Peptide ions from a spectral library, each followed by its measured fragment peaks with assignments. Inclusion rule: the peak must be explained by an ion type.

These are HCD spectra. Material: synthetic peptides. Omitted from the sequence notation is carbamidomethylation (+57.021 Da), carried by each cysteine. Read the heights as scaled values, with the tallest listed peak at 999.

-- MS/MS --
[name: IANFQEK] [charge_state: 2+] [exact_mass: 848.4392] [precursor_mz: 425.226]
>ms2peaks
120.081:169 (F immonium)
129.102:81 (y1-H2O)
130.086:32 (y1-NH3)
147.113:68 (y1)
157.133:573 (a2)
185.128:275 (b2)
186.087:115 (internal AN)
234.123:86 (internal NF-CO)
240.098:31 (internal QE-H2O)
258.108:94 (internal QE)
258.145:145 (y2-H2O)
262.119:77 (internal NF)
276.132:90 (internal FQ)
276.157:102 (y2)
299.170:31 (b3)
333.156:125 (internal ANF)
386.203:157 (y3-H2O)
387.187:223 (y3-NH3)
390.176:145 (internal NFQ)
404.213:165 (y3)
461.214:49 (internal ANFQ)
519.218:54 (internal NFQE)
534.255:15 (y4-NH3)
551.282:269 (y4)
648.298:154 (y5-NH3)
665.325:582 (y5)
718.349:23 (y6-H2O)
719.336:104 (y6-NH3)
736.362:999 (y6)
ID confidence: high

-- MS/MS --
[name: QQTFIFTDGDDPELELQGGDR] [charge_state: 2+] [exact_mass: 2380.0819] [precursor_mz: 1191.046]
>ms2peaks
101.070:87 (a1)
120.080:161 (F immonium)
175.118:298 (y1)
221.127:78 (internal TF-CO)
239.114:141 (b2-H2O)
240.097:242 (b2-NH3)
243.108:131 (internal QGG)
249.123:107 (internal TF)
257.122:114 (b2)
340.161:138 (b3-H2O)
341.147:270 (b3-NH3)
358.168:115 (b3)
487.232:95 (b4-H2O)
488.220:129 (b4-NH3)
505.238:63 (b4)
532.251:80 (y5)
645.327:197 (y6)
774.376:65 (y7)
887.453:100 (y8)
1096.535:70 (y10-NH3)
1113.553:999 (y10)
1228.584:103 (y11)
1400.611:156 (y13)
1763.793:100 (y16)
ID confidence: high